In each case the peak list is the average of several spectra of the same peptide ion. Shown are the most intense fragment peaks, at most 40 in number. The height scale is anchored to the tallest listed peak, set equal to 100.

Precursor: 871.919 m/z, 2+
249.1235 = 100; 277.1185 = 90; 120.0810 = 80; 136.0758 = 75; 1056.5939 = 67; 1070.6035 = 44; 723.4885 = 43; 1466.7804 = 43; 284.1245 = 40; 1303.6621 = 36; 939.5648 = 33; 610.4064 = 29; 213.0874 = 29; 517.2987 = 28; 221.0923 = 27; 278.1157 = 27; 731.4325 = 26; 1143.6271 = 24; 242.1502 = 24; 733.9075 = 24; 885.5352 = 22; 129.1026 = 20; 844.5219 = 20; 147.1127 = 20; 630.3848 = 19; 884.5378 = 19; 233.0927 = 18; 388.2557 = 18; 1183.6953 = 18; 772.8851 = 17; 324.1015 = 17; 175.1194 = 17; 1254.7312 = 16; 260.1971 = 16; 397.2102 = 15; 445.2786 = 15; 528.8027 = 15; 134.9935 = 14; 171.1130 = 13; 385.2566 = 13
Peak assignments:
120.0810 Imm-F
129.1026 y1-H2O
136.0758 Imm-Y
147.1127 y1
213.0874 internal-PD
221.0923 internal-YG
242.1502 internal-QL
249.1235 a2
260.1971 y2
277.1185 b2
324.1015 internal-YGC
388.2557 y3
517.2987 y4
528.8027 y9 2+
630.3848 y5
731.4325 y6
844.5219 y7
1056.5939 y9
1143.6271 y10
1303.6621 y12
Likeliest peptide: FEYGCSPDLTIEQLK (confidence 99%)
Modified residues: none
Theoretical neutral mass: 1741.8233 Da
Intensity explained: 61%
Bond coverage: 11 of 14
Protein match: Putative oxidoreductase YgfK (ygfK, Q46811)
Position in protein: 617-631
Order not shown by the fragments: F1-E2, G4-C5, P7-D8

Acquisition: Organism: Escherichia coli. The method of fragmentation was HCD.